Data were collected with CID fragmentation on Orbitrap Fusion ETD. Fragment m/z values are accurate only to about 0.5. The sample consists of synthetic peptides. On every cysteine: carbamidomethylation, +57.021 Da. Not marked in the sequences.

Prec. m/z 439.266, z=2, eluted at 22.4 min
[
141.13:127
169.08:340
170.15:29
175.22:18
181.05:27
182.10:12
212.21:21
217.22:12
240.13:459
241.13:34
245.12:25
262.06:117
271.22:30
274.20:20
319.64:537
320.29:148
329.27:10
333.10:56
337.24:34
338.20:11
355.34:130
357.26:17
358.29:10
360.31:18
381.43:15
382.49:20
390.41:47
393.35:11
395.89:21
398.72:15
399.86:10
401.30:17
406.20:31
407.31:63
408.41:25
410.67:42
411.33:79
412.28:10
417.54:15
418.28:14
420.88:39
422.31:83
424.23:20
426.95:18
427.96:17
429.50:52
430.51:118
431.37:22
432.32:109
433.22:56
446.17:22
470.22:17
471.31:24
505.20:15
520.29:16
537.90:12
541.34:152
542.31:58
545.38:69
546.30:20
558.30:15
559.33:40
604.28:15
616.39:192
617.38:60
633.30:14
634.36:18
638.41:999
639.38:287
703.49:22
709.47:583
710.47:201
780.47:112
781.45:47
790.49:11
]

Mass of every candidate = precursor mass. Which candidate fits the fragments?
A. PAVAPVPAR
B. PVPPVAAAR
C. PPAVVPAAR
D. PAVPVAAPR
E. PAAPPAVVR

Answer: E (PAAPPAVVR).

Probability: 99%
Identified fragments:
y6	638.41
y7	709.47
y6++	319.64
b3	240.13
b2	169.08
y6 13C	639.38
y7 13C	710.47
y5	541.34
y7++	355.34
a2	141.13
prec-H2O++	430.51
y8	780.47
y5 13C	542.31
y8 13C	781.45
b4	337.24
a5	406.20
y5++	271.22
b8	703.49
a3	212.21
y2	274.20